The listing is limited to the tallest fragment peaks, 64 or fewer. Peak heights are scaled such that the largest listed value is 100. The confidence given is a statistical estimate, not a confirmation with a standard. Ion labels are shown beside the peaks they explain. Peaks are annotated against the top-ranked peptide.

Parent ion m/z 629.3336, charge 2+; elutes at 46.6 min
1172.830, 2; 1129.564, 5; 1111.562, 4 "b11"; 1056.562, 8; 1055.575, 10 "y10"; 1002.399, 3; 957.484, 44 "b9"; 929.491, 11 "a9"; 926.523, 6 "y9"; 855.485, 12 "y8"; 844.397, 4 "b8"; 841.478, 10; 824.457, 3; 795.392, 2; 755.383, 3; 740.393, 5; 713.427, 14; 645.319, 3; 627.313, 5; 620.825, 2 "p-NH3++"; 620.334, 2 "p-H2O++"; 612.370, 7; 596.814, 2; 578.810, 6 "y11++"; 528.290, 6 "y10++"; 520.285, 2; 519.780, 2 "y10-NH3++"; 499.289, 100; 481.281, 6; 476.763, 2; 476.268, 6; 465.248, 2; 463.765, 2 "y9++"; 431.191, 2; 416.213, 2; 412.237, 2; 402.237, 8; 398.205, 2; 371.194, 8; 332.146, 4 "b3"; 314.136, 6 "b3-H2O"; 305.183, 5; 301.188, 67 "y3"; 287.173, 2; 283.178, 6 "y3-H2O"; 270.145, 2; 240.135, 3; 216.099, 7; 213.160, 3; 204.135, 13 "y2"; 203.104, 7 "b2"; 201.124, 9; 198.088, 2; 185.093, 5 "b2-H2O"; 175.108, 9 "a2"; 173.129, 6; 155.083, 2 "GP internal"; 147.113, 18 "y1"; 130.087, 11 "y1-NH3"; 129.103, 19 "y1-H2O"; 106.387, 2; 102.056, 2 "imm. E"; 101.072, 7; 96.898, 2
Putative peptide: TTEAGPRMIPGK
Reliability: secure, 99%
Could also be: -
Formula: C53H92N16O17S | Calculated monoisotopic mass: 1256.6547 Da | Intensity explained: 52% | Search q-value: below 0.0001 | From protein: Microsomal triglyceride transfer protein large subunit (Mttp, O08601) | Organism: Mus musculus | Precursor neutral mass: 1256.653 Da | Order not fixed by the main ion series: G5-M8

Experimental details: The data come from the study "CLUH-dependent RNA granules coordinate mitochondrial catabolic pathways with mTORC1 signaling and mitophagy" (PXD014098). The sample material stems from Mus musculus. Proteins extracted in 4% SDS, acetone precipitated, reduced/alkylated, LysC/trypsin digested, SDB-RPS StageTip desalted; Easy nLC 1000 with 50 cm C18 column, 240 min gradient, Q Exactive Plus DDA top10 HCD; MaxQuant LFQ. Experimental condition: material: primary hepatocytes; genotype: liver-specific Cluh knockout. The peptides come from proteins digested with trypsin. The spectra were recorded with HCD fragmentation.